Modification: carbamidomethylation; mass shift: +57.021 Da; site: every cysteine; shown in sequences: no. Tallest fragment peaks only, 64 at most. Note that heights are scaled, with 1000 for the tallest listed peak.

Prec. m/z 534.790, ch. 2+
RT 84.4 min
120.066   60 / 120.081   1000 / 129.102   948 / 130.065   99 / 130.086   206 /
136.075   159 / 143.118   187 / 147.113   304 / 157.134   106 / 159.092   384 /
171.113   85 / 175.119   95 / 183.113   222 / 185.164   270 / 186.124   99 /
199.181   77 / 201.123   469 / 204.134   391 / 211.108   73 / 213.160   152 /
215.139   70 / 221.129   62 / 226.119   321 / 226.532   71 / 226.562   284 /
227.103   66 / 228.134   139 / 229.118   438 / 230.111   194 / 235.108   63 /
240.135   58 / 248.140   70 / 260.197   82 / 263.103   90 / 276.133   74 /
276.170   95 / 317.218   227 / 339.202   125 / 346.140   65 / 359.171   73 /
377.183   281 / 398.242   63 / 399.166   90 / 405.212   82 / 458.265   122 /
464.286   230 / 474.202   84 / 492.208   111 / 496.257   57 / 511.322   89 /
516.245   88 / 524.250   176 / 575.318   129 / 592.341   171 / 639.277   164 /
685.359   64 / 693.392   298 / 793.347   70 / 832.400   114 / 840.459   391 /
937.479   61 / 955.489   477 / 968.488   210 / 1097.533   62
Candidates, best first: {"IDFTQFIGK": "very strong"}
Modified residues: none | Molecular formula: C51H77N11O14 | Calculated mass: 1067.5651 Da | Share of listed intensity explained: 62% | Cleavages seen: 8 of 8 | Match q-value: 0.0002 | Protein: Glutamyl-tRNA(Gln) amidotransferase subunit A (gatA, H9UEJ7) | Observed mass: 1067.565 Da | Order not fixed by the main ion series: none
Peak identities: 147.113 -> y(1), 204.134 -> y(2), 317.218 -> y(3), 464.286 -> y(4), 592.341 -> y(5), 693.392 -> y(6), 840.459 -> y(7), 955.489 -> y(8), 229.118 -> b(2), 129.102 -> y(1)-H2O, 130.086 -> y(1)-NH3, 186.124 -> y(2)-H2O, 575.318 -> y(5)-NH3, 937.479 -> y(8)-H2O, 211.108 -> b(2)-H2O, 201.123 -> a(2), 143.118 -> internal IG-CO, 171.113 -> internal IG, 230.111 -> internal TQ, 235.108 -> internal DF-CO, 248.140 -> internal QF-CO, 263.103 -> internal DF, 276.133 -> internal QF, 359.171 -> internal FTQ-H2O, 377.183 -> internal FTQ, 492.208 -> internal DFTQ, 524.250 -> internal FTQF, 120.081 -> imm. F

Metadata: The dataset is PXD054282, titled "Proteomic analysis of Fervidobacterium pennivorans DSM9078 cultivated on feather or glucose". The specimen is from Fervidobacterium pennivorans DSM 9078. The sample: strain: DSM 9078; genome: CP003260. Proteolysis: trypsin. The data come from Orbitrap Exploris 480.